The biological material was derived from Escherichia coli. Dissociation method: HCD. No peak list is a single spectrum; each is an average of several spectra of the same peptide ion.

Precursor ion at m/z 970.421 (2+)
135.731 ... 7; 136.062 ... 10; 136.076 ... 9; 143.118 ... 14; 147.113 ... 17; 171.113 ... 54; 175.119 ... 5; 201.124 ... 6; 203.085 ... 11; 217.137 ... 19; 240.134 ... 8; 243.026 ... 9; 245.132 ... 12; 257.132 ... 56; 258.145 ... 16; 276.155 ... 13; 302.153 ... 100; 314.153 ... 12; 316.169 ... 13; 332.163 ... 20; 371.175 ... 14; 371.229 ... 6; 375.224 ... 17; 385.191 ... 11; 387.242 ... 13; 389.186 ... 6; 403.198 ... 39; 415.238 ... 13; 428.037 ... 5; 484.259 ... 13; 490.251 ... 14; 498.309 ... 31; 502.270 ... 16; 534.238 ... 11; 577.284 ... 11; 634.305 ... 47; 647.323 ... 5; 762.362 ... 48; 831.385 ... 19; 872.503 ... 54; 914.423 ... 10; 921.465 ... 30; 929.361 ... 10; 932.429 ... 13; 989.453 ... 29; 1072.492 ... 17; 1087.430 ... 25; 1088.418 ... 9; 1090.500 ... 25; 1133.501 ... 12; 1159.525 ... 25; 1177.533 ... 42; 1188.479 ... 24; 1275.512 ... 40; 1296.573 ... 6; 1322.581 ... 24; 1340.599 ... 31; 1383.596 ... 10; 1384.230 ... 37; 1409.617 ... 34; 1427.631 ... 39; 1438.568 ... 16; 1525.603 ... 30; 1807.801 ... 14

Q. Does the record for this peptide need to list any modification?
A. Yes, it carries phosphorylation on S11.

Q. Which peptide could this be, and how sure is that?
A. VAMLSYSTGTS[+79.9663]GAGSDVEK (prob. 98%)

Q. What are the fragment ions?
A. 302.153 b3 | 171.113 b2 | 762.362 y8 | 634.305 y6 | 1177.533 y13-H3PO4 | 1275.512 y13 | 403.198 internal AMLS | 1427.631 y15-H3PO4 | 1340.599 y14-H3PO4 | 1525.603 y15 | 989.453 y11-H3PO4 | 1087.430 y11 | 1090.500 y12-H3PO4 | 1188.479 y12 | 332.163 internal MLS | 217.137 internal ML-CO | 831.385 y9-H3PO4 | 375.224 y3 | 147.113 y1 | 258.145 y2-H2O | 502.270 b5 | 1438.568 y14 | 490.251 y4 | 143.118 a2 | 276.155 y2 | 316.169 internal AML | 932.429 y10-H3PO4 | 415.238 b4 | 484.259 b5-H2O | 387.242 a4 | 245.132 internal ML | 314.153 internal MLS-H2O | 577.284 y5 | 203.085 internal AM | 929.361 y9 | 136.076 imm Y | 1088.418 y11+i | 201.124 internal LS | 647.323 b6-H2O